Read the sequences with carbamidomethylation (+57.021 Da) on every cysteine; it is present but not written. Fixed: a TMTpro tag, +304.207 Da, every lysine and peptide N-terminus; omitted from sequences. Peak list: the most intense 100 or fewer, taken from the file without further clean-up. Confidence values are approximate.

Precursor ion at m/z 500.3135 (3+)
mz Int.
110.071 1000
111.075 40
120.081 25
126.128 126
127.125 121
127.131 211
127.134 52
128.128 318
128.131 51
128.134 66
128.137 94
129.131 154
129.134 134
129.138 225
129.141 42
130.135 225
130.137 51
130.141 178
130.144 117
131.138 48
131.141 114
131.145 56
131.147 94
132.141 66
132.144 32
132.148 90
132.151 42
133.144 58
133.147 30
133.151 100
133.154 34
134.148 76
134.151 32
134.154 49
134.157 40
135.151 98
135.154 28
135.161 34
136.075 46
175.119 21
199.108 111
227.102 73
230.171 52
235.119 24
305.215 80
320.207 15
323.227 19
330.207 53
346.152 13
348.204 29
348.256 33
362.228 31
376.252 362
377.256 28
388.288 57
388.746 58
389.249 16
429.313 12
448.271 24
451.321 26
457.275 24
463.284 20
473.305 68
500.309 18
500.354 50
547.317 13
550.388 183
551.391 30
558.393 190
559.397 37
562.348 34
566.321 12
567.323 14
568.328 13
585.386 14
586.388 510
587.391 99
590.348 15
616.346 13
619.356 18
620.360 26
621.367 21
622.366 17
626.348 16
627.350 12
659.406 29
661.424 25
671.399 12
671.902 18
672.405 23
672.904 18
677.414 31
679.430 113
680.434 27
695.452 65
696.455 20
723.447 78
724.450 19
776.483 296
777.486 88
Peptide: APLHPEKV
Confidence: almost certain, 99%
Competing matches: none found
Elemental formula: C57[13C]14H117N13[15N]4O17
Calculated monoisotopic mass: 1497.9164 Da
Backbone bonds with an ion: 6 of 7
Source protein: Mitochondrial disaggregase (CLPB, Q9H078)
Location: 696-703
Peptide ends: one end was not made by the enzyme
Fragment matches: 110.071 (imm H), 586.388 (b3), 376.252 (b1), 128.128 (tag reporter), 776.483 (y4), 129.138 (tag reporter), 130.135 (tag reporter), 127.131 (tag reporter), 558.393 (a3), 550.388 (y2), 130.141 (tag reporter), 129.131 (tag reporter), 129.134 (tag reporter), 126.128 (tag reporter), 127.125 (tag reporter), 130.144 (tag reporter), 131.141 (tag reporter), 679.430 (y3), 199.108 (internal PE-CO), 133.151 (tag reporter), 587.391 (b3 13C), 135.151 (tag reporter), 128.137 (tag reporter), 131.147 (tag reporter), 132.148 (tag reporter), 777.486 (y4 13C), 305.215 (intact tag), 723.447 (b4), 134.148 (tag reporter), 227.102 (internal PE), 473.305 (b2), 132.141 (tag reporter), 128.134 (tag reporter), 695.452 (a4), 133.144 (tag reporter), 388.746 (y4²⁺), 131.145 (tag reporter), 127.134 (tag reporter), 130.137 (tag reporter), 128.131 (tag reporter), 134.154 (tag reporter), 131.138 (tag reporter), 129.141 (tag reporter), 132.151 (tag reporter), 111.075 (imm H 13C), 134.157 (tag reporter), 559.397 (a3 13C), 562.348 (y7²⁺), 133.154 (tag reporter), 135.161 (tag reporter), 348.256 (a1), 132.144 (tag reporter), 134.151 (tag reporter), 362.228 (b4²⁺), 133.147 (tag reporter), 551.391 (y2 13C), 659.406 (internal PEK), 348.204 (internal PLH), 377.256 (b1 13C), 135.154 (tag reporter), 680.434 (y3 13C), 661.424 (y3-H2O), 448.271 (y5-H2O²⁺), 235.119 (internal HP), 457.275 (y5²⁺), 696.455 (a4 13C), 724.450 (b4 13C), 500.309 (parent³⁺), 389.249 (y4²⁺ 13C)

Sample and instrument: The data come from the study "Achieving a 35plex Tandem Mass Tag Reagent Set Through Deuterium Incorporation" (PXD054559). Material from Homo sapiens was analysed. Experimental condition: material: cells. Digested with trypsin. Fragment ions were generated by HCD.